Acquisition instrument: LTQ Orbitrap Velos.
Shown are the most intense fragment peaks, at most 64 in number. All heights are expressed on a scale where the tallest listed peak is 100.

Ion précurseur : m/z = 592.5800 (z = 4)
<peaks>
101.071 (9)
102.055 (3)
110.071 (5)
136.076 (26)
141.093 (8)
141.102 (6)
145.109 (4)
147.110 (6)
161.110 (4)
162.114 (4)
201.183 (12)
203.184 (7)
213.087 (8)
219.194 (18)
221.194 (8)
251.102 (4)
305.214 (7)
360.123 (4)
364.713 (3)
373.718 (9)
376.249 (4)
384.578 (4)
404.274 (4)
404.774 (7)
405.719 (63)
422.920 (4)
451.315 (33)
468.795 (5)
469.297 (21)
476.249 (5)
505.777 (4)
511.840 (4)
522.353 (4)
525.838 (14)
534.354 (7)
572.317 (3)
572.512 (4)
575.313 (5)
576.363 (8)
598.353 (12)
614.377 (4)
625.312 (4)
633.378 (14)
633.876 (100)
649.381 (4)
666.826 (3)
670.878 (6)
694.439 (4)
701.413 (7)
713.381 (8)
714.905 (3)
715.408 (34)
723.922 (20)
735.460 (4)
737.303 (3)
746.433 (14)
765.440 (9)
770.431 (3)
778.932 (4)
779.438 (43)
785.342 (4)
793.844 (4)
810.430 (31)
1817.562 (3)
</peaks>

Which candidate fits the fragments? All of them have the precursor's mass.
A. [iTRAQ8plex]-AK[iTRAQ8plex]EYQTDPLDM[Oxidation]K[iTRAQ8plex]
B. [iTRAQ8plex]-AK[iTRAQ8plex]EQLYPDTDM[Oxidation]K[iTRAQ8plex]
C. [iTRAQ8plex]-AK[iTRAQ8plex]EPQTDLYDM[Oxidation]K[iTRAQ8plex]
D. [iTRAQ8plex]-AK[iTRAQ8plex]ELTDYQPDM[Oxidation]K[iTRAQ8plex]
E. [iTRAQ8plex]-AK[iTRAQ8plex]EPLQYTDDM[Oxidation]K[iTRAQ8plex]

[iTRAQ8plex]-AK[iTRAQ8plex]ELTDYQPDM[Oxidation]K[iTRAQ8plex], candidate D.

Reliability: 99%
Peak annotations: 101.07 -> Imm-Q, 102.06 -> Imm-E, 136.08 -> Imm-Y, 213.09 -> internal-PD, 305.21 -> whole tag, 360.12 -> internal-PDM[Oxidation], 373.72 -> y4-CH4SO++, 376.25 -> b1, 404.77 -> b2++, 405.72 -> y4++, 451.32 -> y1, 469.30 -> b3++, 525.84 -> b4++, 534.35 -> y2-CH4SO, 576.36 -> b5++, 598.35 -> y2, 633.88 -> b6++, 649.38 -> y3-CH4SO, 713.38 -> y3, 715.41 -> b7++, 746.43 -> y4-CH4SO, 770.43 -> b8-H2O++, 779.44 -> b8++, 810.43 -> y4